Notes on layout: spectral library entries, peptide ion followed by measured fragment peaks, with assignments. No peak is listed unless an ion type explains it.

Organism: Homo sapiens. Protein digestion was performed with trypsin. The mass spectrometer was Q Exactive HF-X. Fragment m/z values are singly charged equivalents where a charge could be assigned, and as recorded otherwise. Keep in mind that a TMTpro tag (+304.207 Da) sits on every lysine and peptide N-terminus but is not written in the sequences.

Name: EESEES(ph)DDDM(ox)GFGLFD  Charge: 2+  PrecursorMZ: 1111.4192
120.08 ... 1.000 immonium F
177.10 ... 0.085 internal-GF-CO
205.06 ... 0.077 internal-M(ox)G
205.10 ... 0.116 internal-GF
233.16 ... 0.117 internal-LF-CO
261.16 ... 0.055 internal-LF
262.12 ... 0.169 internal-GFG
263.07 ... 0.091 internal-DM(ox)
281.11 ... 0.483 y2
305.21 ... 0.179 intact tag
318.18 ... 0.075 internal-FGL
320.09 ... 0.055 internal-DM(ox)G
375.20 ... 0.055 internal-GFGL
406.26 ... 0.078 a1
434.26 ... 0.257 b1
563.30 ... 0.299 b2
632.32 ... 0.060 b3-H2O
650.33 ... 0.135 b3
761.36 ... 0.193 b4-H2O
779.37 ... 0.410 b4
890.41 ... 0.137 b5-H2O
908.42 ... 0.099 b5
977.44 ... 0.069 b6-H3PO4
1092.47 ... 0.138 b7-H3PO4
1207.49 ... 0.179 b8-H3PO4
1322.52 ... 0.618 b9-H3PO4
1420.50 ... 0.055 b9
1469.55 ... 0.139 b10-H3PO4
1526.58 ... 0.137 b11-H3PO4
Assignment confidence: 99%

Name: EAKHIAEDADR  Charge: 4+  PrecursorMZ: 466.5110
110.07 ... 0.882 immonium H
112.09 ... 0.019 immonium R-NH3
157.13 ... 0.023 internal-IA-CO
158.09 ... 0.063 y1-NH3
175.12 ... 0.309 y1
185.13 ... 0.015 internal-IA
187.07 ... 0.015 internal-DA
201.09 ... 0.021 internal-AE
223.16 ... 0.038 internal-HI-CO
227.07 ... 0.019 internal-ED-H2O
245.08 ... 0.026 internal-ED
251.15 ... 0.021 internal-HI
273.12 ... 0.048 y2-NH3
290.15 ... 0.014 y2
305.21 ... 0.120 intact tag
316.11 ... 0.041 internal-AED
361.18 ... 0.193 y3
406.26 ... 0.014 a1
434.26 ... 0.103 b1
459.18 ... 0.017 y4-NH3
476.21 ... 0.097 y4
504.35 ... 0.013 internal-AK
505.30 ... 0.044 b2
587.24 ... 0.022 y5-H2O
605.25 ... 0.128 y5
659.26 ... 0.013 y6-NH3
676.29 ... 0.494 y6
789.37 ... 0.138 y7
909.60 ... 0.177 a3
926.43 ... 0.051 y8
937.60 ... 1.000 b3
1046.66 ... 0.243 a4
1074.66 ... 0.295 b4
Assignment confidence: 99%